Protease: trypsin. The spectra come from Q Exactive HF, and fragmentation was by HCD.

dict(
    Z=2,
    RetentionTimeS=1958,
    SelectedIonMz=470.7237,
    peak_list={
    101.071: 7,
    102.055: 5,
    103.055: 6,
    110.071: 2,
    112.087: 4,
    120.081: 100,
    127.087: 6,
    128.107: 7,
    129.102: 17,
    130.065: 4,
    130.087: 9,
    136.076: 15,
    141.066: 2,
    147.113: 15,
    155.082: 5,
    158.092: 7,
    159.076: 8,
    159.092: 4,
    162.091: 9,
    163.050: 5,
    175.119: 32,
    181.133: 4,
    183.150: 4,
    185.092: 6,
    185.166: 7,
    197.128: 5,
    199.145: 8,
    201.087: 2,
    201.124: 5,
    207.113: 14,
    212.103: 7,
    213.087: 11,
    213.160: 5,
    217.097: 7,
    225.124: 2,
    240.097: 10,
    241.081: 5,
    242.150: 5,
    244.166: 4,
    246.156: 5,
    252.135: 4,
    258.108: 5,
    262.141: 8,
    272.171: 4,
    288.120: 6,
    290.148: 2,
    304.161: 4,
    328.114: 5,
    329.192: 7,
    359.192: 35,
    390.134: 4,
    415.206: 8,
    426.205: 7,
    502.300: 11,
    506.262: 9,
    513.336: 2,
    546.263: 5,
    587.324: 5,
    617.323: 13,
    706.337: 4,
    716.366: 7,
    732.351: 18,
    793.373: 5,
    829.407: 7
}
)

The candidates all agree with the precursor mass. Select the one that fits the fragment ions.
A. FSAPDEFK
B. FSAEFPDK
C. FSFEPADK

B, which is FSAEFPDK. Matching b and y ions: 3 for A, 6 for B and 4 for C.

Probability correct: 99%
Fragment ions:
m/z 147.113: y1
m/z 262.141: y2
m/z 359.192: y3
m/z 506.262: y4
m/z 706.337: y6
m/z 793.373: y7
m/z 129.102: y1-H2O
m/z 130.087: y1-NH3
m/z 217.097: b2-H2O
m/z 207.113: a2
m/z 288.120: int(SAE)
m/z 102.055: E immonium
m/z 120.081: F immonium